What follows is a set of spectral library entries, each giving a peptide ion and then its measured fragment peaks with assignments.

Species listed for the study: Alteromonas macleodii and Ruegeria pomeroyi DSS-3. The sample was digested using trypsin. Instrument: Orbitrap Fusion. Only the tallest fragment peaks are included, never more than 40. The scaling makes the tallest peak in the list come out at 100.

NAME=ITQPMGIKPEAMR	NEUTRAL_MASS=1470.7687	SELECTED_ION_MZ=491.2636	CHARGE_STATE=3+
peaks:
603.291|100.0 [y(5)];
635.281|82.9;
748.365|62.8;
565.299|62.5 [y(10)²⁺];
901.491|41.0 [y(8)];
160.082|40.5;
731.387|39.7 [y(6)];
187.147|33.9;
849.413|33.7;
620.816|33.7 [y(11)-NH3²⁺];
1129.586|29.3 [y(10)];
286.122|28.6 [int. PMG];
306.159|28.3 [y(2)];
205.104|27.9;
175.122|27.6;
564.244|24.5;
377.197|22.5 [y(3)];
215.085|22.4;
233.095|22.3;
620.320|21.9 [y(11)-H2O²⁺];
516.770|20.9 [y(9)²⁺];
1032.532|20.5 [y(9)];
201.109|20.3;
371.211|20.1;
197.132|16.7;
230.114|16.3 [int. TQ];
153.105|16.1;
215.139|14.8 [b(2)];
451.250|13.4 [y(8)²⁺];
340.132|12.7;
435.202|12.7;
229.100|12.0 [int. PM];
208.108|11.8;
302.150|11.7 [y(5)²⁺];
245.111|11.2 [y(4)-NH3²⁺];
397.154|11.0;
366.197|10.8 [y(6)²⁺];
399.206|10.8 [int. PMGI];
328.169|10.3;
244.108|9.3
Probability correct: 99%

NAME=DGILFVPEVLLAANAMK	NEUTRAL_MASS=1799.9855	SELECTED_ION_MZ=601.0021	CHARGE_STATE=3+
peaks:
605.305|100.0 [y(6)];
286.139|71.3 [b(3)];
227.102|65.7 [int. PE];
718.394|65.1 [y(7)];
326.171|50.9 [int. VPE];
261.159|40.4 [int. LF];
1156.635|39.5 [y(11)];
258.143|35.8 [a(3)];
233.164|31.4 [int. LF-CO];
831.468|29.6 [y(8)];
534.269|29.5 [y(5)];
257.123|24.7 [int. AAN];
328.161|15.9 [int. AANA];
590.293|15.6;
199.107|15.3 [int. PE-CO];
578.823|15.2 [y(11)²⁺];
200.139|14.6;
930.542|14.3 [y(9)];
185.164|14.0 [int. VL-CO];
278.153|13.2 [y(2)];
399.223|13.1 [b(4)];
439.254|12.7 [int. PEVL];
186.087|12.6 [int. AN];
1259.254|12.2;
175.118|11.6;
185.128|11.5 [int. LA];
157.133|11.4 [int. LA-CO];
213.159|10.7 [int. VL];
463.232|10.7 [y(4)];
275.207|10.4;
187.071|10.2;
215.138|10.1;
197.128|9.9 [int. VP];
699.388|9.1;
186.123|9.0;
199.180|8.7;
201.122|8.7;
518.295|8.5;
381.215|8.3 [b(4)-H2O];
228.133|8.3
Probability correct: 99%